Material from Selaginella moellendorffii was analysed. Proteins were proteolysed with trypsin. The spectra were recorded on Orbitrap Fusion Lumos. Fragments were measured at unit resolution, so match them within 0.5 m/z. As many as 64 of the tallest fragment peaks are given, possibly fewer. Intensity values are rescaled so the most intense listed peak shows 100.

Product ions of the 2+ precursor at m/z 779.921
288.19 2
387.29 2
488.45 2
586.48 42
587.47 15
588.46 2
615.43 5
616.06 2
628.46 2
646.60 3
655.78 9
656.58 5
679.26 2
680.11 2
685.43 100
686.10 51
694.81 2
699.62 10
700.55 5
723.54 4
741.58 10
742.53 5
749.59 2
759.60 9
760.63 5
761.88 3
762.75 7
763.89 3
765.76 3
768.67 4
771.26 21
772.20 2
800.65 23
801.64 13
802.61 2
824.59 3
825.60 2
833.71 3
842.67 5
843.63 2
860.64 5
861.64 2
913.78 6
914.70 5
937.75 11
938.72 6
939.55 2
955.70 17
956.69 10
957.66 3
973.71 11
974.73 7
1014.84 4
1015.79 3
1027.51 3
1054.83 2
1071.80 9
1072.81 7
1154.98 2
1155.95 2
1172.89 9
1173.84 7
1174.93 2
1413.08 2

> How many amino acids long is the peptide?
15 residues.

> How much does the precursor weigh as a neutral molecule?
Mass (neutral) 1557.827 Da, computed as (m/z − 1.00728) × 2.

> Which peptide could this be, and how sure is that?
TADVTGTITLPENVK
Certainty: 0.99

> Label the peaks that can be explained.
586.48: y5, 800.65: y7, 771.26: prec-H2O^2, 955.70: b10-H2O, 587.47: y5 M+1, 801.64: y7 M+1, 973.71: b10, 699.62: y6, 956.69: b10-H2O M+1, 741.58: b8-H2O, 759.60: b8, 1172.89: y11, 1071.80: y10, 1173.84: y11 M+1, 1072.81: y10 M+1, 974.73: b10 M+1, 913.78: y8, 842.67: b9-H2O, 742.53: b8-H2O M+1, 700.55: y6 M+1, 860.64: b9, 760.63: b8 M+1, 1014.84: y9, 646.60: b7, 1015.79: y9 M+1, 628.46: b7-H2O, 861.64: b9 M+1, 488.45: b5

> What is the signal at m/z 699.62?
What appears at m/z 699.62 is y6, namely the last 6 residues (LPENVK), charge 1+.

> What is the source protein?
Elongation factor Tu (SELMODRAFT_153081, D8S6G0), residues 337 to 351.

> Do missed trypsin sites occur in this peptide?
Zero.

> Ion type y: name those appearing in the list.
y5, y6, y7, y8, y9, y10 and y11.